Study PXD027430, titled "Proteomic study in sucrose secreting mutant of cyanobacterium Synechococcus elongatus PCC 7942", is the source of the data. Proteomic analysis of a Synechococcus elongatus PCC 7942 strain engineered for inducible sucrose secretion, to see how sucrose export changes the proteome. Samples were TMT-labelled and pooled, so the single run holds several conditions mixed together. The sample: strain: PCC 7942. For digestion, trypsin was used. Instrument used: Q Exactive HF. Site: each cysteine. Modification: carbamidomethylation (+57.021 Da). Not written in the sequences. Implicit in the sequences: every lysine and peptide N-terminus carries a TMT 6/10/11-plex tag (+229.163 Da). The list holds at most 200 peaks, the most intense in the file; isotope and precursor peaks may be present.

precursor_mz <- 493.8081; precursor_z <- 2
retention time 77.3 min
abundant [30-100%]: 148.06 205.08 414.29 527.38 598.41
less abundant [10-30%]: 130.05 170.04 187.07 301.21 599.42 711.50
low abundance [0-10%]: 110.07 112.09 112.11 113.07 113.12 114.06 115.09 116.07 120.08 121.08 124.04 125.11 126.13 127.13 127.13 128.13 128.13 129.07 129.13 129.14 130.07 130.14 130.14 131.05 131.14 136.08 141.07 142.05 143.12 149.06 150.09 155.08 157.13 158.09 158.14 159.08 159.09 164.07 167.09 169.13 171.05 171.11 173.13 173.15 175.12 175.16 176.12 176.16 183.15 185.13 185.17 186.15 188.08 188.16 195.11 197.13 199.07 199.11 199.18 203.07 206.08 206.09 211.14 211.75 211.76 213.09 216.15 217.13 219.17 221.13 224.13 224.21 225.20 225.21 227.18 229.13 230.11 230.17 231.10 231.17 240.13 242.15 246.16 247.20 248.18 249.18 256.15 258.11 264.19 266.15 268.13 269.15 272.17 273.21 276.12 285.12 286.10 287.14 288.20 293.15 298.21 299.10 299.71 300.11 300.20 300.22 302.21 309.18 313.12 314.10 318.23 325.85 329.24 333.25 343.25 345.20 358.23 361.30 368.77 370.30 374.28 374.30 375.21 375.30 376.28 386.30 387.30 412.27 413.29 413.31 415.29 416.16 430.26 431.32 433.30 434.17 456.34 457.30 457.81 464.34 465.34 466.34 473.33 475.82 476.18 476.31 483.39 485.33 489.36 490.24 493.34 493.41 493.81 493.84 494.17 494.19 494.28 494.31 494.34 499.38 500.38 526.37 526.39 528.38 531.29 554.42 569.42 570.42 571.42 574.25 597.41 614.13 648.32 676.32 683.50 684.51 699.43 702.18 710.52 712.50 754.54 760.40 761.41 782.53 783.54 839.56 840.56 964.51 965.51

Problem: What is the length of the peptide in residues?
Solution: 8 residues in total.

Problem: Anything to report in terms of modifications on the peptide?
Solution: The answer is no.

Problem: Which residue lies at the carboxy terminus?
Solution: That is glutamate (E).

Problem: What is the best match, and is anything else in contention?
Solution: ALLAIAGE
Estimated confidence: almost certain

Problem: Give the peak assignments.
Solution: y1 = 148.06, y2 = 205.08, y3 = 276.12, b1 = 301.21, b2 = 414.29, b3 = 527.38, b4 = 598.41, b5 = 711.50, b6 = 782.53, b7 = 839.56, y1-H2O = 130.05, y2-H2O = 187.07, y3-H2O = 258.11, a1 = 273.21, a2 = 386.30, a3 = 499.38, a4 = 570.42, a5 = 683.50, a6 = 754.54, AG internal = 129.07, LA-CO internal = 157.13, LA internal = 185.13, LL-CO internal = 199.18, LL internal = 227.18, IAG internal = 242.15, LLA internal = 298.21, intact tag = 230.17, reporter = 126.13, reporter = 127.13, reporter = 127.13, reporter = 128.13, reporter = 128.13, reporter = 129.13, reporter = 129.14, reporter = 130.14, reporter = 130.14, reporter = 131.14, y1 13C = 149.06, LA-CO internal 13C = 158.14, y2-H2O 13C = 188.08, y2 13C = 206.09, intact tag 13C = 231.17, b1 13C = 302.21, a2 13C = 387.30, b2 13C = 415.29, a3 13C = 500.38, b3 13C = 528.38, a4 13C = 571.42, b4 13C = 599.42, a5 13C = 684.51, b5 13C = 712.50, b6 13C = 783.54, b7 13C = 840.56

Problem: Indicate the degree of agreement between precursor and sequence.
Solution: The error is +0.6 ppm, given a calculated m/z of 493.8078.

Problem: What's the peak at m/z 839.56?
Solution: For m/z 839.56, the assignment is b7: the first 7 residues (ALLAIAG), charge 1+.

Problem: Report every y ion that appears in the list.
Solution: y1, y2 and y3.

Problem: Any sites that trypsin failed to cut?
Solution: Missed sites: 0.